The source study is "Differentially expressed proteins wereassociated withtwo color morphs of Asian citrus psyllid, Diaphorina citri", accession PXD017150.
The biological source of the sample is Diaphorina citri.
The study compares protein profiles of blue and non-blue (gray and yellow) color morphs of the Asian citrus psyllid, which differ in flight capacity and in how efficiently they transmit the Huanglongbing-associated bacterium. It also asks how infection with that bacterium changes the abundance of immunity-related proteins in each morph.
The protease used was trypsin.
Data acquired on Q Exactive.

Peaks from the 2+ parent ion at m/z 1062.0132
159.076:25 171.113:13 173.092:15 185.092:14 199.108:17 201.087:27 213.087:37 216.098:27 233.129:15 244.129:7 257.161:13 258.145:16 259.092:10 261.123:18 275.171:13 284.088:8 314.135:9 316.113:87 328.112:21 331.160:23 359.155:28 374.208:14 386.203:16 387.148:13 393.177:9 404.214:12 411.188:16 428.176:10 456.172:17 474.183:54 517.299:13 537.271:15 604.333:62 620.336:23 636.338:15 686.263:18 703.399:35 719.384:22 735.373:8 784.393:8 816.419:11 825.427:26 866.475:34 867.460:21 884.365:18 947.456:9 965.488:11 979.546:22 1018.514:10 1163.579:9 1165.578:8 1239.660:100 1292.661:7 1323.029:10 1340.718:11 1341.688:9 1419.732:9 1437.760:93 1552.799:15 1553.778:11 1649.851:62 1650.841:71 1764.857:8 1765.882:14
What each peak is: 275.171 is y2, 404.214 is y3, 517.299 is y4, 604.333 is y5, 703.399 is y6, 866.475 is y7, 979.546 is y8, 1239.660 is y10, 620.336 is y10^2, 1340.718 is y11, 1437.760 is y12, 719.384 is y12^2, 1552.799 is y13, 1649.851 is y14, 825.427 is y14^2, 1764.857 is y15, 159.076 is b2, 216.098 is b3, 359.155 is b4, 474.183 is b5, 686.263 is b7, 884.365 is b9, 257.161 is y2-18, 258.145 is y2-17, 386.203 is y3-18, 816.419 is y14-18^2, 456.172 is b5-18, 331.160 is a4, 171.113 is internal PT-28, 173.092 is internal GE[+14.0157]-28, 185.092 is internal DP-28, 199.108 is internal PT, 201.087 is internal GE[+14.0157], 213.087 is internal DP, 233.129 is internal PY-28, 259.092 is internal E[+14.0157]D, 261.123 is internal PY, 314.135 is internal DPT, 316.113 is internal GE[+14.0157]D, 328.112 is internal DPD, 374.208 is internal PYL, 387.148 is internal AGE[+14.0157]D, 411.188 is internal PDPT, 537.271 is internal PYLY, 636.338 is internal PYLYV, 735.373 is internal PTPYLY, 1650.841 is y14 13C
Suggested sequence: SAGE[+14.0157]DPDPTPYLYVSLEQK
Assignment confidence: 90%
Formula: C95H143N21O34; Precursor mass error: +0.6 ppm; Explained intensity: 88%; Taxon: Diaphorina citri; Neutral mass: 2122.012 Da; Residues the ladder does not order: S1-A2, P10-Y11, Q18-K19